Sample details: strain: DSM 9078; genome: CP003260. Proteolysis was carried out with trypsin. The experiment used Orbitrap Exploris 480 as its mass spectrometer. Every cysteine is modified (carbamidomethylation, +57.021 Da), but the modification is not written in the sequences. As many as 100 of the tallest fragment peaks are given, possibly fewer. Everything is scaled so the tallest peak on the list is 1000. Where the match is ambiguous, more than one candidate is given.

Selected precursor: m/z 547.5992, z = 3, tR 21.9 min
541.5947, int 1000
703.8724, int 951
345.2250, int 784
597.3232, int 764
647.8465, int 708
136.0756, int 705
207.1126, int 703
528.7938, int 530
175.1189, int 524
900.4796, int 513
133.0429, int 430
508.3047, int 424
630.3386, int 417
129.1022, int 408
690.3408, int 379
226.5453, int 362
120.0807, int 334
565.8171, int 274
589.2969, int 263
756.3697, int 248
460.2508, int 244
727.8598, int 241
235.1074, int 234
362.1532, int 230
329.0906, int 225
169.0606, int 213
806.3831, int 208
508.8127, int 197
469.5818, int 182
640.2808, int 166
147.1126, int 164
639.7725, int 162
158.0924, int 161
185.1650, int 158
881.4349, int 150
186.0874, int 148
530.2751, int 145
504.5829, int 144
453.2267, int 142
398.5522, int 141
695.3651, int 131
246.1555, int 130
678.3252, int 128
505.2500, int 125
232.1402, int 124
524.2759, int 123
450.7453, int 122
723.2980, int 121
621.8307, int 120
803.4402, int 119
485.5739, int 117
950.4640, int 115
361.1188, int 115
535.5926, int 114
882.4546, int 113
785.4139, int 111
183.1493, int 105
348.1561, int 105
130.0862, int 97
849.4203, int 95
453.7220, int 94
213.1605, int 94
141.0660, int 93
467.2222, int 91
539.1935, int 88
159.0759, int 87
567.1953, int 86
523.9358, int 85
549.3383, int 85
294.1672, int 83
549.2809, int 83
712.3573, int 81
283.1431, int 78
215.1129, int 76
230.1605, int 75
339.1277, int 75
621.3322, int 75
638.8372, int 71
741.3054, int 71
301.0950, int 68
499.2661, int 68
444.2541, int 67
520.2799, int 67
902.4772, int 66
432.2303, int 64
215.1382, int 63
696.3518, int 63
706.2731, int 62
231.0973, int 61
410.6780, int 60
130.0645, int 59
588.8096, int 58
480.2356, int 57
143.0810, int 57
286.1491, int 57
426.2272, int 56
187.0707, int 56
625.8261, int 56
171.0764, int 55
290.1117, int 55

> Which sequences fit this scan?
EGCTHRPLTEDIGR, very high

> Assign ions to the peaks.
541.59 precursor-H2O^3+, 345.23 y3, 597.32 y10^2+, 647.85 y11^2+, 528.79 y9^2+, 175.12 y1, 900.48 y8, 133.04 C(cam) immonium, 690.34 y6, 589.30 y5, 756.37 y13^2+, 460.25 y4, 727.86 y12^2+, 362.15 b6-H2O^2+, 329.09 b3-H2O, 169.06 b2-H2O, 639.77 b11-H2O^2+, 158.09 y1-NH3, 504.58 y13^3+, 232.14 y2, 450.75 y8^2+, 723.30 b6-H2O, 485.57 y12^3+, 785.41 y7-H2O, 467.22 b8-H2O^2+, 159.08 a2, 567.20 b5-H2O, 294.17 HR internal, 215.11 y2-NH3, 638.84 y11-H2O^2+, 741.31 b6, 520.28 y9-NH3^2+, 432.23 y11^3+, 215.14 LT internal, 231.10 TE internal, 410.68 b7-H2O^2+, 588.81 y10-NH3^2+, 286.15 y5-H2O^2+, 187.07 b2